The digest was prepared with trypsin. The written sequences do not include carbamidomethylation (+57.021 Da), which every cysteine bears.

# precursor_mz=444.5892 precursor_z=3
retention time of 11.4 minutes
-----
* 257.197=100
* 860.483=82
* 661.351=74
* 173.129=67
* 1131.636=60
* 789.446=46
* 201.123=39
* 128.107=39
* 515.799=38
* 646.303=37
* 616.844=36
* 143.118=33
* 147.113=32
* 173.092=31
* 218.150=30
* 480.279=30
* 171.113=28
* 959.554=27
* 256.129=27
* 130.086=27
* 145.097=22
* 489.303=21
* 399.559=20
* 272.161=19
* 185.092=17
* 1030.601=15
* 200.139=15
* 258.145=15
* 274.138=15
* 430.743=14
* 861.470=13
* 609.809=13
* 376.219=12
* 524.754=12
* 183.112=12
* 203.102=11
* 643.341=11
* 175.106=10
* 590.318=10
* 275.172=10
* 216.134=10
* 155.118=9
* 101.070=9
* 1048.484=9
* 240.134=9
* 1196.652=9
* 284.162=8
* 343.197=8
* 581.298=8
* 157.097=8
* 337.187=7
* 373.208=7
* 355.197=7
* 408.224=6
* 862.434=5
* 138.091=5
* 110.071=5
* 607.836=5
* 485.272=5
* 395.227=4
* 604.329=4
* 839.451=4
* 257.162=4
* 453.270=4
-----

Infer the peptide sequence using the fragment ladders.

For precursor m/z 444.5892 and charge 3+: neutral mass 1330.746 Da.

y fragments, read from the C-terminus, starting with one water and one proton (19.018):
y1 147.113: +128.095 = K
y2 275.172: +128.059 = Q
y3 376.219: +101.047 = T
y4 489.303: +113.084 = L/I
y5 604.329: +115.026 = D
y6 661.351: +57.022 = G
y7 789.446: +128.095 = K
y8 860.483: +71.037 = A
y9 959.554: +99.071 = V
y11 1131.636: +172.082 = tentatively A + T, order unknown
Going from the last y ion to the whole peptide (MH+): 200.12 = tentatively L/I + S, or T + V, order unknown

Stepping through the b ions from the N-terminus, beginning from a proton (1.007):
b2 201.123: +200.116 = tentatively L/I + S, or T + V, order unknown
b4 373.208: +172.085 = tentatively A + T, order unknown

Sequence with mass gaps: <200.116><172.085>VAKGDLTQK. Read L as L or I.

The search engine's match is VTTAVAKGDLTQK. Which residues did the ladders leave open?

200.116: VT, 200.116 by calculation
172.085: TA, 172.085 by calculation
Peptide mass: 1330.746 Da (calculated).

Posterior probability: 99%
Annotation: {"101.07": "immonium Q", "130.09": "y1-NH3", "138.09": "y2(2+)", "143.12": "internal-AV-CO", "145.10": "internal-TA-CO", "147.11": "y1", "171.11": "internal-AV", "173.09": "internal-TA", "173.13": "a2", "175.11": "internal-TT-CO", "183.11": "b2-H2O", "185.09": "internal-TT-H2O", "200.14": "internal-AK", "201.12": "b2", "203.10": "internal-TT", "256.13": "internal-TTA-H2O", "257.16": "y2-H2O", "258.15": "y2-NH3", "272.16": "internal-TAV", "274.14": "internal-TTA", "275.17": "y2", "284.16": "b3-H2O", "343.20": "internal-LTQ", "355.20": "b4-H2O", "373.21": "b4", "376.22": "y3", "395.23": "y7(2+)", "430.74": "y8(2+)", "480.28": "y9(2+)", "489.30": "y4", "515.80": "y10(2+)", "604.33": "y5", "607.84": "y12-H2O(2+)", "616.84": "y12(2+)", "643.34": "y6-H2O", "661.35": "y6", "789.45": "y7", "860.48": "y8", "959.55": "y9", "1131.64": "y11"}